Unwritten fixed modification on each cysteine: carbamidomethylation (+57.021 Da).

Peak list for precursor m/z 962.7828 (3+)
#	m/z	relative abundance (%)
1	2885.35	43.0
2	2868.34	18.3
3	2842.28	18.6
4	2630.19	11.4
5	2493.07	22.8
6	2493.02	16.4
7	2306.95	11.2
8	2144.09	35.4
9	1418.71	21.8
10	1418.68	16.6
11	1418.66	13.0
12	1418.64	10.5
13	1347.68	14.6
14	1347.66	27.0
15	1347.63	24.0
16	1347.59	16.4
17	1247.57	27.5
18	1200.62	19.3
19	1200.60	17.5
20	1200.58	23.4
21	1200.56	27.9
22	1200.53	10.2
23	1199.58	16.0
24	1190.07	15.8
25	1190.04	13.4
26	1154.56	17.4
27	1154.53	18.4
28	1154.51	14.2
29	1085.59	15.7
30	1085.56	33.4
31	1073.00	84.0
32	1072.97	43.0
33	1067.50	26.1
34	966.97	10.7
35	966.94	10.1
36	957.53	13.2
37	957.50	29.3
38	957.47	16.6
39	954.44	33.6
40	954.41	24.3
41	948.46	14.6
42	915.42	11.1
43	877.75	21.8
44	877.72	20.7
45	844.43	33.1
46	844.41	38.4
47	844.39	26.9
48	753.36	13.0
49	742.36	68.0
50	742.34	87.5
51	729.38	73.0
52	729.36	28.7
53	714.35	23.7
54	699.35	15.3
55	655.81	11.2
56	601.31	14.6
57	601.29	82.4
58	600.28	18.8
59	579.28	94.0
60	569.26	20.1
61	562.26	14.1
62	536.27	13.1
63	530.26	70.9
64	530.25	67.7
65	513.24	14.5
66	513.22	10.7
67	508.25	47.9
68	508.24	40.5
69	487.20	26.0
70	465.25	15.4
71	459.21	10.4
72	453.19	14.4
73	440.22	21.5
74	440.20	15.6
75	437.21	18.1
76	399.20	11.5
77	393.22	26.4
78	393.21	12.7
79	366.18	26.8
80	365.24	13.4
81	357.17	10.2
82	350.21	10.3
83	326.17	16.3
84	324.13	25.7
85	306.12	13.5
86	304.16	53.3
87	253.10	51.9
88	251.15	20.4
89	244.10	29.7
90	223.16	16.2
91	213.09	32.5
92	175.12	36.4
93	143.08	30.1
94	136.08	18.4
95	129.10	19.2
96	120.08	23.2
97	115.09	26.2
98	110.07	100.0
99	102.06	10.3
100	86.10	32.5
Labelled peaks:
* 86.10 = Imm-L/I
* 102.06 = Imm-E
* 110.07 = Imm-H
* 115.09 = a1
* 120.08 = Imm-F
* 136.08 = Imm-Y
* 143.08 = b1
* 175.12 = y1
* 304.16 = y2
* 324.13 = internal-HDA
* 326.17 = internal-PDL
* 357.17 = internal-LNE
* 366.18 = internal-LHD
* 393.22 = b3
* 437.21 = internal-LHDA
* 487.20 = internal-HDAY
* 508.25 = b4
* 513.24 = y4-NH3
* 530.26 = y4
* 569.26 = internal-PDLNE
* 579.28 = b5
* 601.29 = y5
* 655.81 = b11++
* 729.38 = y6
* 742.36 = b6
* 753.36 = y13++
* 844.41 = y7
* 954.44 = b8
* 957.50 = y8
* 966.97 = y17++
* 1067.50 = b9
* 1073.00 = y19++
* 1085.56 = y9
* 1154.53 = y20++
* 1190.07 = y21++
* 1200.58 = y10
* 1247.57 = y22++
* 1347.63 = b24-H2O++
* 1347.66 = y11
* 1418.68 = y12
Hits:
* [Carbamyl]-VLHDAYPDLNEASAFDQIDKAPEER | 0.90
Modified residues: carbamylation on the N-terminus
Formula: C125H188N34O45
Error: -7.0 ppm
Matched intensity: 52%
Bonds covered: 20 of 24
From protein: Elongation factor Tu (tuf, A0ABN8UYK9)
Location: 35-59
Residues the ladder does not order: L2-H3, P7-D8, N10-E11, P22-E23

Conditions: The biological material was derived from Streptomyces globisporus. Experimental condition: material: mycelium; setting: rhizosphere isolate of wild medicinal plants; medium: ISP-4 broth; time: 3 days growth; extract: intracellular proteins, tryptic digest. Enzymatic digestion was performed using trypsin. Which instrument? TripleTOF 5600.